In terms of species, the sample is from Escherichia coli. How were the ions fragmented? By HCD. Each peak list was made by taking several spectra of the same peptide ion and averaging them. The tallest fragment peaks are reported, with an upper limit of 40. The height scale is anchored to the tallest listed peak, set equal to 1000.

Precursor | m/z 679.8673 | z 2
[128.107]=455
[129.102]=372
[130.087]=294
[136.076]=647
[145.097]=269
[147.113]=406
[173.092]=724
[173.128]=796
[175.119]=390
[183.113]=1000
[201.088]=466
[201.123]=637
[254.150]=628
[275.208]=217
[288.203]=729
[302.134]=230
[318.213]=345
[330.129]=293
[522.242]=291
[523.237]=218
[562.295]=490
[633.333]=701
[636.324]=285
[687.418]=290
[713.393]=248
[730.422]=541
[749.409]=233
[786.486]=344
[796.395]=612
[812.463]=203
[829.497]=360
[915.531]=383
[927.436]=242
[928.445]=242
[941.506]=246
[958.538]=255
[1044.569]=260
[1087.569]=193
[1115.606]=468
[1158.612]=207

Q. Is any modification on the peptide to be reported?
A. Yes - carbamylation on K11.

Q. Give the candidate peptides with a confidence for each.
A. VTAEEVNNALK(+43.01)K [99%]

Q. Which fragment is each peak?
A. 129.10 [y1-H2O]; 130.09 [y1-NH3]; 145.10 [internal TA-CO]; 147.11 [y1]; 173.09 [internal TA]; 173.13 [a2]; 183.11 [b2-H2O]; 201.09 [internal AE]; 201.12 [b2]; 254.15 [b3-H2O]; 302.13 [internal TAE]; 318.21 [y2]; 330.13 [internal AEE]; 713.39 [y6-NH3]; 730.42 [y6]; 812.46 [y7-NH3]; 829.50 [y7]; 928.45 [b9]; 941.51 [y8-NH3]; 958.54 [y8]; 1087.57 [y9]; 1158.61 [y10]

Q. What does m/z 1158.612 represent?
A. Ion y10 is the peak at m/z 1158.612: the last 10 residues (AEEVNNALKK), charge 1+.

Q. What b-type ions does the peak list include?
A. b2 and b9.

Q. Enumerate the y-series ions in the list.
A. y1, y2, y6, y7, y8, y9 and y10.